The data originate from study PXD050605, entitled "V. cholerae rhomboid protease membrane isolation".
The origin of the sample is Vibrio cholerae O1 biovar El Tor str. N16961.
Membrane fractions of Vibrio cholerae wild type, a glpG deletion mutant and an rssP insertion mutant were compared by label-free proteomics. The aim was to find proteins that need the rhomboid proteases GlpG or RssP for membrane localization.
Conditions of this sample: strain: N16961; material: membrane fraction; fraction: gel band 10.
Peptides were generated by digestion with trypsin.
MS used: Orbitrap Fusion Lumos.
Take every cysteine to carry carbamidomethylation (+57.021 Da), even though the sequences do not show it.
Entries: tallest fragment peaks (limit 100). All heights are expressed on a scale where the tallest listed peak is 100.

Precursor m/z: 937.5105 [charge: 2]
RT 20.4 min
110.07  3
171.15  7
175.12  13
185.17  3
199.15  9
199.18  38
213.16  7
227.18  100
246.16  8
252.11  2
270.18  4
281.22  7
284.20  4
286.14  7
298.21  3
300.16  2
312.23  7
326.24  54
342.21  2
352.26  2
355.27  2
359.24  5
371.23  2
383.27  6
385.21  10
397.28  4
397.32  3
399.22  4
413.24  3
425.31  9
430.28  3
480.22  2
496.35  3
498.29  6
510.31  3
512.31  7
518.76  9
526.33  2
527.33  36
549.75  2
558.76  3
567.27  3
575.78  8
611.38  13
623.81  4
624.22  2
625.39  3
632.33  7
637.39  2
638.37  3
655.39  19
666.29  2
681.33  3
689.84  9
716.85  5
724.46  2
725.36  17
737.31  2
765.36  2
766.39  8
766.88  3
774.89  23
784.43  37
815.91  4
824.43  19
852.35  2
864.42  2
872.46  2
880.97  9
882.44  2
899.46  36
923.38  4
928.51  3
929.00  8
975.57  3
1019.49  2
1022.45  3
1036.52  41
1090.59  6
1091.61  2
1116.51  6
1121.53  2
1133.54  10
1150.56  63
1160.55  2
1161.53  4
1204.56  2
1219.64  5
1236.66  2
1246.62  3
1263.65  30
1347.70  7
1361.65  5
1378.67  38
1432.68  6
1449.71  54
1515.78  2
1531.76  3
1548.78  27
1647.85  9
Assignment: ILVVADINHDEQPALAR
Posterior probability: 99%
Chemical formula: C82H136N24O26
Calculated mass: 1873.0058 Da
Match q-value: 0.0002
Protein: UspA domain-containing protein (VC_1433, Q9KS28)
Species: Vibrio cholerae
Neutral mass: 1873.006 Da
Assigned peaks:
110.07	imm(H)
171.15	int(VV-CO)
175.12	y1
185.17	int(LV-CO)
199.15	int(VV)
199.18	a2
213.16	int(LV)
227.18	b2
246.16	y2
252.11	int(NH)
270.18	int(VVA)
286.14	int(VAD)
300.16	int(ADI)
312.23	int(LVV)
326.24	b3
342.21	y3-NH3
359.24	y3
383.27	int(LVVA)
385.21	int(VVAD)
399.22	int(VADI)
425.31	b4
430.28	y4
480.22	int(DINH)
496.35	b5
510.31	y5-NH3
518.76	y9^2+
527.33	y5
567.27	y10-NH3^2+
575.78	y10^2+
611.38	b6
623.81	y11-NH3^2+
632.33	y11^2+
638.37	y6-NH3
655.39	y6
681.33	y12-NH3^2+
689.84	y12^2+
716.85	y13-NH3^2+
724.46	b7
725.36	y13^2+
774.89	y14^2+
784.43	y7
815.91	y15-NH3^2+
824.43	y15^2+
872.46	y16-NH3^2+
880.97	y16^2+
882.44	y8-NH3
899.46	y8
928.51	precursor-H2O^2+
929.00	precursor-NH3^2+
975.57	b9
1019.49	y9-NH3
1036.52	y9
1090.59	b10
1133.54	y10-NH3
1150.56	y10
1219.64	b11
1246.62	y11-NH3
1263.65	y11
1347.70	b12
1361.65	y12-NH3
1378.67	y12
1432.68	y13-NH3
1449.71	y13
1515.78	b14
1531.76	y14-NH3
1548.78	y14
1647.85	y15